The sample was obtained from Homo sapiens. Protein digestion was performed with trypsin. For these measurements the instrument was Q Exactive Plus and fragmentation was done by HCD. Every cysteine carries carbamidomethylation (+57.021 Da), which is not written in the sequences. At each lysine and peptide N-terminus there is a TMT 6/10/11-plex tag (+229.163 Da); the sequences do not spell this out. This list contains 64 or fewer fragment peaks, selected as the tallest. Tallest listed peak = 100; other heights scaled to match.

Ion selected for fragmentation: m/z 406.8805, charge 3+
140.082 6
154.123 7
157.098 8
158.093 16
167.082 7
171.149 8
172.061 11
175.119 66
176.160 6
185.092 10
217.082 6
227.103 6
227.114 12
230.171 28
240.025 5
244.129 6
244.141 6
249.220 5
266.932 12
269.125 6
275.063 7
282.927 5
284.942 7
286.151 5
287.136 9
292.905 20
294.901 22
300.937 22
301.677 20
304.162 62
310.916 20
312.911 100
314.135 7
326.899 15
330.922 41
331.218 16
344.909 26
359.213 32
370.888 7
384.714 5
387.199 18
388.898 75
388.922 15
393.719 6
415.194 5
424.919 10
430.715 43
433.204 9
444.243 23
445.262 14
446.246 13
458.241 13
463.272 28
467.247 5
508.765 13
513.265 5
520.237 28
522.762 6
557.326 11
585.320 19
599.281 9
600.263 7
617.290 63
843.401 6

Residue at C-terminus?
Arginine, symbol R.

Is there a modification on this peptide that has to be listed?
No modification to report.

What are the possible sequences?
- ESRPSEER - 0.99

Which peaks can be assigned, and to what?
175.119 is y1; 304.162 is y2; 433.204 is y3; 520.237 is y4; 617.290 is y5; 387.199 is y6^2+; 430.715 is y7^2+; 359.213 is b1; 446.246 is b2; 301.677 is b3^2+; 393.719 is b5^2+; 458.241 is b6^2+; 522.762 is b7^2+; 158.093 is y1-NH3; 286.151 is y2-H2O; 287.136 is y2-NH3; 415.194 is y3-H2O; 599.281 is y5-H2O; 600.263 is y5-NH3; 843.401 is y7-NH3; 585.320 is b3-NH3; 384.714 is b5-H2O^2+; 331.218 is a1; 157.098 is int PS-CO; 167.082 is int PS-H2O; 185.092 is int PS; 217.082 is int SE; 244.141 is int SR; 314.135 is int PSE; 230.171 is whole tag